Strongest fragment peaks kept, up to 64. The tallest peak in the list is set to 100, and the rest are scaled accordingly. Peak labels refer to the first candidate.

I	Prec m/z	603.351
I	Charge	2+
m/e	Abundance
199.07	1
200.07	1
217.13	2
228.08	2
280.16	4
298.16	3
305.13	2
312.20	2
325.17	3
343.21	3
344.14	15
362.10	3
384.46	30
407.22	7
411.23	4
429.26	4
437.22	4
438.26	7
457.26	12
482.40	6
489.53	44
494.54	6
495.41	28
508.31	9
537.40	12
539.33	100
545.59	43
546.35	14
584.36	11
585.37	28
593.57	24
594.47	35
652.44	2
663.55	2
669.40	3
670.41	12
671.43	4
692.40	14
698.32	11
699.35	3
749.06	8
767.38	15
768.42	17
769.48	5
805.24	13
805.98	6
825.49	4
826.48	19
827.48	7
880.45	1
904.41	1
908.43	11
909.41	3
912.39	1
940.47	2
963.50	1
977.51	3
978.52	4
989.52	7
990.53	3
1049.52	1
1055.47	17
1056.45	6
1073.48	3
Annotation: {"y2 +FK[Label:2H(4)]": 298.16, "y3 +L": 411.23, "y4 +P": 508.31, "y5 +R[Label:13C(6)]": 670.41, "y7 +GV": 826.48, "y8 +Y": 989.52, "y8++": 495.41, "y9++ +T": 545.59, "b2 +DT": 217.13, "b4 +YG": 437.22, "b6 +VR[Label:13C(6)]": 698.32, "b8 +PL": 908.43, "b9 +F": 1055.47, "y2-H2O": 280.16, "y9-NH3": 1073.48, "b3-H2O": 362.10, "a7": 767.38, "parent-H2O++": 594.47, "y5 13C": 671.43, "b6 13C": 699.35, "y7 13C": 827.48, "b8 13C": 909.41, "y8 13C": 990.53, "b9 13C": 1056.45}
Proposed sequence: DTYGVR[Label:13C(6)]PLFK[Label:2H(4)]
Assignment confidence: firm
Runners-up: nothing close
Modifications: a heavy SILAC label on R6 and a SILAC label on K10
Calculated mass: 1204.6849 Da
Explained intensity: 38%
Species: Homo sapiens

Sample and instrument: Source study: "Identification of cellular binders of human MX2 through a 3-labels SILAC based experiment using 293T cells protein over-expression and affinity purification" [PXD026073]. Sample species: Homo sapiens. Experimental condition: strain: 293T; material: cell lysate; extract: streptavidin affinity purification. Cleaved with trypsin. The instrument in this experiment was LTQ Orbitrap Velos. Fragments were measured at unit resolution, so match them within 0.5 m/z.